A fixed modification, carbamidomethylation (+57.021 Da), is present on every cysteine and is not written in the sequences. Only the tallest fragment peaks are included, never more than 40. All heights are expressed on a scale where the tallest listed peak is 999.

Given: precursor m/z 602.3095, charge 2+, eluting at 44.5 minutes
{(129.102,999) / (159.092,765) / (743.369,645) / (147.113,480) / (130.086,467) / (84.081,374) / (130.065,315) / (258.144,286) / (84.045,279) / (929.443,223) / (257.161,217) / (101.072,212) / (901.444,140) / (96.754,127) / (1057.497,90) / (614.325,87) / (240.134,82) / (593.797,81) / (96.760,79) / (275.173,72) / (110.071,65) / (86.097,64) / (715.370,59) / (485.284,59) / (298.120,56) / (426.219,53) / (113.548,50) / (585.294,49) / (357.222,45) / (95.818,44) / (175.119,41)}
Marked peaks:
147.113  y1
275.173  y2
357.222  b3
485.284  b4
614.325  b5
743.369  b6
929.443  b7
1057.497  b8
129.102  y1-H2O
130.086  y1-NH3
257.161  y2-H2O
258.144  y2-NH3
715.370  a6
593.797  precursor-NH3^2
84.045  imm(E-H2O)
84.081  imm(K-NH3)
101.072  imm(Q)
159.092  imm(W)
Putative peptide: RVTQEEWQK - 0.99
Chemical formula: C52H82N16O17
Theoretical neutral mass: 1202.6044 Da
Intensity explained: 82%
Bonds covered: 6 of 8
Protein: Uncharacterized protein (TRIADDRAFT_64073, B3S2F6)
Residues: 33-41
Neutral mass: 1202.604 Da

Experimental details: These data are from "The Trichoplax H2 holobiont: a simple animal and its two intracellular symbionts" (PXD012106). Organism(s): Trichoplax sp. H2. The sample: material: whole animals. Proteins were subjected to digestion with trypsin. Fragment spectra were generated by HCD and measured on Q Exactive.